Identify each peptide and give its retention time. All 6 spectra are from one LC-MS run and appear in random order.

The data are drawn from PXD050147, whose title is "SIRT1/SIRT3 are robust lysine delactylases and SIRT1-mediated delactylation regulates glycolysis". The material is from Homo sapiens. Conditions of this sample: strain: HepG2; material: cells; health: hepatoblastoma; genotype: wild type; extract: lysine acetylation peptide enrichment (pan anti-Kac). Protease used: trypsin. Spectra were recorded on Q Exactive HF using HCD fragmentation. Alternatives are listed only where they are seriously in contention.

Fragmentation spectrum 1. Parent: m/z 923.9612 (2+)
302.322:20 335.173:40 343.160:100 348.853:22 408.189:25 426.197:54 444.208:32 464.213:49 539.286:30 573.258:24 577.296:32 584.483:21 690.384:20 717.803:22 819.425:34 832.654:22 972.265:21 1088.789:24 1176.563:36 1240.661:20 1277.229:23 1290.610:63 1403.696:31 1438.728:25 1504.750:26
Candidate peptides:
* DGK[+42.0106]TLNDELEIIEGMK - 99%
Assigned peaks:
y_3 335.173
y_4 464.213
y_5 577.296
y_6 690.384
y_7 819.425
y_10 1176.563
y_11 1290.610
y_12 1403.696
y_13 1504.750
b_3 343.160
b_4 444.208
b_4-H2O 426.197
b_5-H2O 539.286
Retention time: 107.6 min

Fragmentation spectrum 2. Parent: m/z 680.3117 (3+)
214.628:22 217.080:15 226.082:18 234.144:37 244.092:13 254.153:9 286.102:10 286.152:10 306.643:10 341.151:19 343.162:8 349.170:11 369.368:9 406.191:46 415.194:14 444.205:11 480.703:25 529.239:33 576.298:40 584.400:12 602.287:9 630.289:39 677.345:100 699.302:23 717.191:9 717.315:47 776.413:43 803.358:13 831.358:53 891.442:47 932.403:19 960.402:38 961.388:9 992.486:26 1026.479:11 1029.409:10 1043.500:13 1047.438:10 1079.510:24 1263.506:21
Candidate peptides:
* REENTSNESTDVTK[+42.0106]GDSK - 99%
Assigned peaks:
y_2 234.144
y_3 349.170
y_4 406.191
y_5 576.298
y_6 677.345
y_7 776.413
y_8 891.442
y_9 992.486
y_10 1079.510
b_2 286.152
b_3 415.194
b_4 529.239
b_5 630.289
b_6 717.315
b_7 831.358
b_8 960.402
b_8^2 480.703
b_9 1047.438
b_11 1263.506
b_5-H2O^2 306.643
b_6-H2O 699.302
b_9-H2O 1029.409
a_5 602.287
a_7 803.358
a_8 932.403
ES internal 217.080
EN-H2O internal 226.082
EN internal 244.092
K[+42.0106]GD internal 343.162
TK[+42.0106]GD internal 444.205
Retention time: 9.7 min

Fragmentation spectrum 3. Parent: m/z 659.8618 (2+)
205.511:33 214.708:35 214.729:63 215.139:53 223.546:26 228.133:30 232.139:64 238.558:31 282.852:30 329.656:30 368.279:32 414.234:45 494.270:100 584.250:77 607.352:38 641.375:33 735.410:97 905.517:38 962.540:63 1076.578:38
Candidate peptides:
* ELNGK[+42.0106]QIYVGR - 99%
Assigned peaks:
y_2 232.139
y_4 494.270
y_5 607.352
y_6 735.410
y_7 905.517
y_8 962.540
y_9 1076.578
a_2 215.139
LN internal 228.133
Retention time: 52.2 min

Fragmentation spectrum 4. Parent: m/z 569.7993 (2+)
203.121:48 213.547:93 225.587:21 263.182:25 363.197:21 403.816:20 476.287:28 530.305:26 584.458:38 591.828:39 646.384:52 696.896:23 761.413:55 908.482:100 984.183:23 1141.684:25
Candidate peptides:
* VMFDK[+42.0106]ITSR - 99%
Assigned peaks:
y_3 363.197
y_4 476.287
y_5 646.384
y_6 761.413
y_7 908.482
a_2 203.121
Retention time: 64.4 min

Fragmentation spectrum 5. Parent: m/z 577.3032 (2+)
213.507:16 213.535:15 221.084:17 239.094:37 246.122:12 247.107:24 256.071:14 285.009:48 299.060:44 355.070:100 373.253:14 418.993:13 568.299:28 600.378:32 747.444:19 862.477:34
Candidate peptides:
* QYDFGK[+42.0106]VVR - 99%
Assigned peaks:
y_3 373.253
y_5 600.378
y_6 747.444
y_7 862.477
precursor-H2O^2 568.299
Retention time: 59.5 min

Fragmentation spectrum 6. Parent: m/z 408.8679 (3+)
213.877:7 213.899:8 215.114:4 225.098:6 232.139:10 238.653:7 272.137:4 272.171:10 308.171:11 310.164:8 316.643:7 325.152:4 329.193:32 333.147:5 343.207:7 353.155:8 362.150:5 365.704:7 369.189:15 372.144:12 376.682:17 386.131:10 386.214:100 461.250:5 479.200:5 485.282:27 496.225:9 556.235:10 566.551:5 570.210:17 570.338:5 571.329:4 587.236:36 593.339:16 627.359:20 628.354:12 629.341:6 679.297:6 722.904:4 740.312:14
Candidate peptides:
* NTHGC[+57.0215]K[+42.0106]VGPGR - 99%
Assigned peaks:
y_2 232.139
y_3 329.193
y_4 386.214
y_5 485.282
b_3 353.155
b_5 570.210
b_6 740.312
y_2-NH3 215.114
y_4-NH3 369.189
b_6-NH3^2 362.150
Retention time: 8.3 min